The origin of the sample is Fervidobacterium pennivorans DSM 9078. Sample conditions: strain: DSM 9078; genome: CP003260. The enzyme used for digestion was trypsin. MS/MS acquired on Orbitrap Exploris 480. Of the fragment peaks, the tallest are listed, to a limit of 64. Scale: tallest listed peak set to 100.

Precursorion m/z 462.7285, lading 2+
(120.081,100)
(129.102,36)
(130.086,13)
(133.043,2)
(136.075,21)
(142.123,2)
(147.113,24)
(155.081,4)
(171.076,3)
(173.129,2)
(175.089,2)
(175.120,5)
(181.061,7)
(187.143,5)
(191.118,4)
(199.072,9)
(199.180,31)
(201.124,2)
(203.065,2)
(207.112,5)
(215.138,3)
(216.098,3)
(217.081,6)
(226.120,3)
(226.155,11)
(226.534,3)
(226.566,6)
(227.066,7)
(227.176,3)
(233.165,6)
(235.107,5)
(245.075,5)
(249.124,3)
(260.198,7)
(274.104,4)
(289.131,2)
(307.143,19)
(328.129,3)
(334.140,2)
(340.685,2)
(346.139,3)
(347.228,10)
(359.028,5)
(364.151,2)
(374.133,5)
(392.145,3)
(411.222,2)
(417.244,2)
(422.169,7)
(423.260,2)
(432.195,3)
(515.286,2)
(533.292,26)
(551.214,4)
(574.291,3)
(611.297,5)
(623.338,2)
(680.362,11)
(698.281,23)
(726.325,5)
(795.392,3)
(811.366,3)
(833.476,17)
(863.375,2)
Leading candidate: LIFEDC(cam)K
P(correct): 0.99
Calculated monoisotopic mass: 923.4423 Da
Error: +0.2 ppm
Explained intensity: 55%
Bond coverage: 6 of 6
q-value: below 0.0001
Protein: Acyl-CoA dehydrogenase (Ferpe_1160, H9UCL6)
Location: 212-218
Cleavage: one end was not made by the enzyme
Residues the ladder does not order: none
Fragment annotation:
imm. F	120.081
y1-H2O	129.102
a2	199.180
y1	147.113
y5	698.281
y2	307.143
y1-NH3	130.086
int(ED-H2O)	227.066
y3	422.169
int(ED-CO)	217.081
int(FED-H2O)	374.133
int(ED)	245.075
y4	551.214
int(FED)	392.145
y6	811.366
b2	227.176
imm. C(cam)	133.043
y2-H2O	289.131